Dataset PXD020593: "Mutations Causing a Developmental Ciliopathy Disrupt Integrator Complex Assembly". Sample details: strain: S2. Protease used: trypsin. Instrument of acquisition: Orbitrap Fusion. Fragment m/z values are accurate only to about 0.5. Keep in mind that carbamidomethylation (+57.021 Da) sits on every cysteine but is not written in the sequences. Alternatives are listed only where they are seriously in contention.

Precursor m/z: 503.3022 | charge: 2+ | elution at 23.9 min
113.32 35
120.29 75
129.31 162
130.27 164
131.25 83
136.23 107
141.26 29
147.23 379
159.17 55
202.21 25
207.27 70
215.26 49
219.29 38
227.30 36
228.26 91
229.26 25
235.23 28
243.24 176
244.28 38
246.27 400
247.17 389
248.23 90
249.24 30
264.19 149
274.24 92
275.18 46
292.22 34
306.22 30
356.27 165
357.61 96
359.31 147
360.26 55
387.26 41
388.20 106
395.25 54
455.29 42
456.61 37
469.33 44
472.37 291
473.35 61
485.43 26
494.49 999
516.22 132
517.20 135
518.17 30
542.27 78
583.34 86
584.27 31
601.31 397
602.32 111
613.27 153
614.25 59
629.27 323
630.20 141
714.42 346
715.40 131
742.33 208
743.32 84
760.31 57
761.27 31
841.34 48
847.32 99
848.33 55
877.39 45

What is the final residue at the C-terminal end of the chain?
Lysine, written K.

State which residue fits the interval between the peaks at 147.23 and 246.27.
The gap comes to 99.04. The residue that fits is valine (V), residue mass 99.07.

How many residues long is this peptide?
8 residues long.

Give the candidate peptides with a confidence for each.
QYLELIVK
Reliability: 99%

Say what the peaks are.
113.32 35 ?
120.29 75 ?
129.31 162 ?
130.27 164 y1-17
131.25 83 ?
136.23 107 Imm-Y
141.26 29 ?
147.23 379 y1
159.17 55 ?
202.21 25 ?
207.27 70 ?
215.26 49 ?
219.29 38 ?
227.30 36 ?
228.26 91 y2-18
229.26 25 ?
235.23 28 ?
243.24 176 ?
244.28 38 ?
246.27 400 y2
247.17 389 ?
248.23 90 ?
249.24 30 ?
264.19 149 a2
274.24 92 b2-18
275.18 46 ?
292.22 34 b2
306.22 30 ?
356.27 165 ?
357.61 96 ?
359.31 147 y3
360.26 55 ?
387.26 41 b3-18
388.20 106 b3-17
395.25 54 ?
455.29 42 y4-17
456.61 37 ?
469.33 44 ?
472.37 291 y4
473.35 61 y4 M+1
485.43 26 ?
494.49 999 precursor-18^2
516.22 132 b4-18
517.20 135 b4-17
518.17 30 b4-17 M+1
542.27 78 ?
583.34 86 y5-18
584.27 31 y5-18 M+1
601.31 397 y5
602.32 111 y5 M+1
613.27 153 ?
614.25 59 ?
629.27 323 b5-18
630.20 141 b5-18 M+1
714.42 346 y6
715.40 131 y6 M+1
742.33 208 b6-18
743.32 84 b6-18 M+1
760.31 57 b6
761.27 31 b6 M+1
841.34 48 ?
847.32 99 ?
848.33 55 ?
877.39 45 ?

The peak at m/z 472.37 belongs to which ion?
The ion y4 accounts for m/z 472.37: the last 4 residues (LIVK), charge 1+.

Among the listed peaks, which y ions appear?
y1, y2, y3, y4, y5 and y6.

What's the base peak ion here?
The signal at m/z 494.49 corresponds to precursor-18^2, namely the whole peptide after loss of water.

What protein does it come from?
Histone deacetylase (HDAC3, Q9VNC2, Drosophila melanogaster), residues 358 to 365.